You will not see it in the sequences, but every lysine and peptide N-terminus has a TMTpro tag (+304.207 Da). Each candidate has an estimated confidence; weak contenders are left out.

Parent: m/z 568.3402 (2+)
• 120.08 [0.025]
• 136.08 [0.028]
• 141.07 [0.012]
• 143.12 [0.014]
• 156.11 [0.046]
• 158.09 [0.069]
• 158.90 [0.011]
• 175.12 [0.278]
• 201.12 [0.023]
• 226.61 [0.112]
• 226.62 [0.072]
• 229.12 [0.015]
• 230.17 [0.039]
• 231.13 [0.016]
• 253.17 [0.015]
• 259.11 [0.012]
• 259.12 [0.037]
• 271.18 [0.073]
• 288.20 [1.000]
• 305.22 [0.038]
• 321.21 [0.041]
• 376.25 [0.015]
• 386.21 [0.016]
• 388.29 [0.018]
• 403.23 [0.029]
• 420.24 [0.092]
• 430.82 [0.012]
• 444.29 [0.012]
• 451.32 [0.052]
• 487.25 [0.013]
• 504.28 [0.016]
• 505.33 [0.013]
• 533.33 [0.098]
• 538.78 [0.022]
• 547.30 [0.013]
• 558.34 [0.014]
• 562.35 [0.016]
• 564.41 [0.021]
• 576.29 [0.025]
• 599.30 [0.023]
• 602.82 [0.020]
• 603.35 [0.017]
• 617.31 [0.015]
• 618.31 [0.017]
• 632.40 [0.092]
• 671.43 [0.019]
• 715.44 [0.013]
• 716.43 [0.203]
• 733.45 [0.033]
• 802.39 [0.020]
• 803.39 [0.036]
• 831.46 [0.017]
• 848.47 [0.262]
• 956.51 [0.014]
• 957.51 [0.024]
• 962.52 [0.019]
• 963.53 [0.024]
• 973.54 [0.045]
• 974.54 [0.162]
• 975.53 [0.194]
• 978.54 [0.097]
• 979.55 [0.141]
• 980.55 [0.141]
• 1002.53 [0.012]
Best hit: DLVTDLR [0.99]
Chemical formula: C43[13C]7H87N11[15N]2O16
Bonds covered: 6 of 6
Protein's organism: Mus musculus
Precursor neutral mass: 1134.666 Da
Residues the ladder does not order: none
Marked peaks:
• 120.08 [0.025] [none]
• 136.08 [0.028] [none]
• 141.07 [0.012] [none]
• 143.12 [0.014] [none]
• 156.11 [0.046] [none]
• 158.09 [0.069] [y1-NH3+]
• 158.90 [0.011] [none]
• 175.12 [0.278] [y1+]
• 201.12 [0.023] [internal VT]
• 226.61 [0.112] [none]
• 226.62 [0.072] [none]
• 229.12 [0.015] [internal DL]
• 230.17 [0.039] [none]
• 231.13 [0.016] [none]
• 253.17 [0.015] [none]
• 259.11 [0.012] [none]
• 259.12 [0.037] [none]
• 271.18 [0.073] [y2-NH3+]
• 288.20 [1.000] [y2+]
• 305.22 [0.038] [cleaved tag]
• 321.21 [0.041] [none]
• 376.25 [0.015] [none]
• 386.21 [0.016] [y3-NH3+]
• 388.29 [0.018] [none]
• 403.23 [0.029] [y3+]
• 420.24 [0.092] [b1+]
• 430.82 [0.012] [none]
• 444.29 [0.012] [none]
• 451.32 [0.052] [none]
• 487.25 [0.013] [y4-NH3+]
• 504.28 [0.016] [y4+]
• 505.33 [0.013] [a2+]
• 533.33 [0.098] [b2+]
• 538.78 [0.022] [none]
• 547.30 [0.013] [none]
• 558.34 [0.014] [none]
• 562.35 [0.016] [none]
• 564.41 [0.021] [none]
• 576.29 [0.025] [none]
• 599.30 [0.023] [none]
• 602.82 [0.020] [none]
• 603.35 [0.017] [y5+]
• 617.31 [0.015] [none]
• 618.31 [0.017] [none]
• 632.40 [0.092] [b3+]
• 671.43 [0.019] [none]
• 715.44 [0.013] [b4-H2O+]
• 716.43 [0.203] [y6+]
• 733.45 [0.033] [b4+]
• 802.39 [0.020] [none]
• 803.39 [0.036] [none]
• 831.46 [0.017] [none]
• 848.47 [0.262] [b5+]
• 956.51 [0.014] [none]
• 957.51 [0.024] [none]
• 962.52 [0.019] [none]
• 963.53 [0.024] [none]
• 973.54 [0.045] [none]
• 974.54 [0.162] [none]
• 975.53 [0.194] [none]
• 978.54 [0.097] [none]
• 979.55 [0.141] [none]
• 980.55 [0.141] [none]
• 1002.53 [0.012] [none]

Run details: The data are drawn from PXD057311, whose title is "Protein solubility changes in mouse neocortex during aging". Organism: Mus musculus. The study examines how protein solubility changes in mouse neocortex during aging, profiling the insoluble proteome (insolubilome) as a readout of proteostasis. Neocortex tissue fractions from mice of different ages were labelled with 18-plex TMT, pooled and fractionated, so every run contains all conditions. Proteins were proteolysed with trypsin. Which instrument and fragmentation? Orbitrap Exploris 480 and HCD.